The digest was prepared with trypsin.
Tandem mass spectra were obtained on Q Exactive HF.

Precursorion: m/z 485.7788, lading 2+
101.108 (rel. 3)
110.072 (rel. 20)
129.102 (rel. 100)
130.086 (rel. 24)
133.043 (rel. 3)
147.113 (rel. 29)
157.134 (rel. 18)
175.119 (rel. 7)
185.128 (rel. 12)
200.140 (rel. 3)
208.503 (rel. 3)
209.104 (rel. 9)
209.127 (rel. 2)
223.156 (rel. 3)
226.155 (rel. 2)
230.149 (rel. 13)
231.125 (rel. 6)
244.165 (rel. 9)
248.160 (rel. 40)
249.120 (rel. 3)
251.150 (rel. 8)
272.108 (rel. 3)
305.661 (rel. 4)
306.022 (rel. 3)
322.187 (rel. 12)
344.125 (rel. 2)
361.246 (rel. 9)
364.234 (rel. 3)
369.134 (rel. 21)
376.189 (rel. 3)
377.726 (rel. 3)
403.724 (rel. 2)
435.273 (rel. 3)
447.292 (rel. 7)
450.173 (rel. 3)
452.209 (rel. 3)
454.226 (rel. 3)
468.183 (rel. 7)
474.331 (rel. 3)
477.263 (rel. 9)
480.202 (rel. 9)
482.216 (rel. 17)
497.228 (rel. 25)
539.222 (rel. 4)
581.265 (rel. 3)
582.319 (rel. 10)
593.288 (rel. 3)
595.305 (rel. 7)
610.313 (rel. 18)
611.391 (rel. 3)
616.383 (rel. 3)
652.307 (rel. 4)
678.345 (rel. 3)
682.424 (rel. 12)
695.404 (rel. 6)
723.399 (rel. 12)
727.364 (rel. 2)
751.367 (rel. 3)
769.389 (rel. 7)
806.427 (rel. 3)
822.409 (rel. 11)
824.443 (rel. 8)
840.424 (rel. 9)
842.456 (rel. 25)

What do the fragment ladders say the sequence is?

The uncharged mass of the precursor at m/z 485.7788 (2+) is 969.543 Da.

y-ion series, C-terminus onward, starting at 19.018 (water plus a proton):
y1 147.113: +128.095 = K
y2 248.160: +101.047 = T
y3 361.246: +113.086 = L/I
y4 474.331: +113.085 = L/I
y5 611.391: +137.060 = H
y6 682.424: +71.033 = A
y7 842.456: +160.032 = C(+57.02)
MH+ minus the last y ion: 128.09 = K

b ladder from the N-terminus, baseline proton = 1.007:
b? 497.228: +496.221 = an unassigned stretch
b? 610.313: +113.085 = L/I
b? 723.399: +113.086 = L/I
b? 824.443: +101.044 = T
From the final b ion to the full peptide (MH+, water subtracted): 128.10 = K

The peptide in the match is KC[+57.0215]AHILTK, at 969.543 Da by calculation. These steps cannot tell L from I.

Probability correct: 0.99
Labelled peaks: 101.108: a1, 110.072: immonium H, 129.102: y1-H2O, 130.086: y1-NH3, 133.043: immonium C(cam), 147.113: y1, 209.104: int. AH, 223.156: int. HI-CO, 230.149: y2-H2O, 248.160: y2, 249.120: b4++, 251.150: int. HI, 272.108: b2-NH3, 305.661: b5++, 322.187: int. AHI, 361.246: y3, 364.234: int. HIL, 369.134: int. C[+57.0215]AH, 403.724: b7-H2O++, 435.273: int. AHIL, 474.331: y4, 477.263: precursor-NH3++, 480.202: b4-NH3, 482.216: int. C[+57.0215]AHI, 497.228: b4, 582.319: a5, 593.288: b5-NH3, 610.313: b5, 611.391: y5, 682.424: y6, 695.404: a6, 723.399: b6, 806.427: b7-H2O, 824.443: b7, 842.456: y7